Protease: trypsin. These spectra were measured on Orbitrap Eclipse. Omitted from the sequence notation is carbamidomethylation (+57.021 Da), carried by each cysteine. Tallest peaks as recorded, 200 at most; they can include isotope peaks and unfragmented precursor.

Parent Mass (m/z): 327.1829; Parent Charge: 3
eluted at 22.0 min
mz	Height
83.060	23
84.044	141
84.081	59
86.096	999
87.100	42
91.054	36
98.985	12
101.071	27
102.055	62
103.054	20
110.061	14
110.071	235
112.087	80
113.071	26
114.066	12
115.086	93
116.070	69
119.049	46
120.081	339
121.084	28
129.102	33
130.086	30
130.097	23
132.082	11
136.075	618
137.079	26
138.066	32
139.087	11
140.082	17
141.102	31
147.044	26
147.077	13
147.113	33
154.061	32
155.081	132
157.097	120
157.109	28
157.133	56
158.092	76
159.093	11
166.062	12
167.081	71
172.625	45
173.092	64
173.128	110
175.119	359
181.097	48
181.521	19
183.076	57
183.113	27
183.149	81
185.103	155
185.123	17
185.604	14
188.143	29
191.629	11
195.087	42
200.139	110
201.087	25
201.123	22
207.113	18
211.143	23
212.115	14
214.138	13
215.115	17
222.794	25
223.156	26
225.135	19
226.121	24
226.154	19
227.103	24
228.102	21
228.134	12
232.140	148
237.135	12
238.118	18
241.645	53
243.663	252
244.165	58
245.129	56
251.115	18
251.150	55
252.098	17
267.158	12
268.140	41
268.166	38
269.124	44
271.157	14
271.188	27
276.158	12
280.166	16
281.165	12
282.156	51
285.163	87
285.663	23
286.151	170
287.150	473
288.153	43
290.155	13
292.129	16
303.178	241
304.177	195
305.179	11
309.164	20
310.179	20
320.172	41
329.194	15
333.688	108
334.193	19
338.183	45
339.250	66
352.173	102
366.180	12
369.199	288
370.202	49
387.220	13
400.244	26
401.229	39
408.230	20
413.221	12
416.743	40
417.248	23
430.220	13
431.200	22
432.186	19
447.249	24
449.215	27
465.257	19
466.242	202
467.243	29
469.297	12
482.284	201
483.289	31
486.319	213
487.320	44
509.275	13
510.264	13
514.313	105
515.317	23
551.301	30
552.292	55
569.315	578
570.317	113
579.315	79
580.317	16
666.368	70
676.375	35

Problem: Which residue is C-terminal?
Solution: Arginine, written R.

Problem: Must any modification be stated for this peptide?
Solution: No modification to report.

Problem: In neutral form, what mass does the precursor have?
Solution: The calculation (m/z − 1.00728) × 3 returns 978.527 Da.

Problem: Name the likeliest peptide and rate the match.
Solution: EAIPSLHGR (almost certain, 99%)

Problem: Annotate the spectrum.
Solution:
- E-H2O immonium, 84.044
- L/I immonium, 86.096
- L/I immonium isotope, 87.100
- a1, 102.055
- H immonium, 110.071
- R-NH3 immonium, 112.087
- y1-H2O, 157.109
- y1-NH3, 158.092
- a2, 173.092
- internal SL-CO, 173.128
- y1, 175.119
- b2-H2O, 183.076
- internal SL-H2O, 183.113
- internal IP-CO, 183.149
- y3 2+, 185.103
- y3 2+ isotope, 185.604
- internal HG, 195.087
- b2, 201.087
- internal SL, 201.123
- internal IP, 211.143
- y2-NH3, 215.115
- y6 3+, 222.794
- internal LH-CO, 223.156
- y2, 232.140
- y4 2+, 241.645
- internal LH, 251.150
- y5-H2O 2+, 276.158
- y5 2+, 285.163
- y5 2+ isotope, 285.663
- internal SLH-H2O, 320.172
- y6 2+, 333.688
- y6 2+ isotope, 334.193
- internal SLH, 338.183
- y3-NH3, 352.173
- y3, 369.199
- y3 isotope, 370.202
- y8-H2O 2+, 416.743
- y8-H2O 2+ isotope, 417.248
- y4-NH3, 465.257
- y4, 482.284
- y4 isotope, 483.289
- y5-H2O, 551.301
- y5-NH3, 552.292
- y5, 569.315
- y5 isotope, 570.317
- y6, 666.368
Looks chimeric with: FRPLYQR, 3+, precursor 327.19. Ions: y2 303.178, b2 304.177, b3 401.229, y3 466.242, b4 514.313, y5 676.375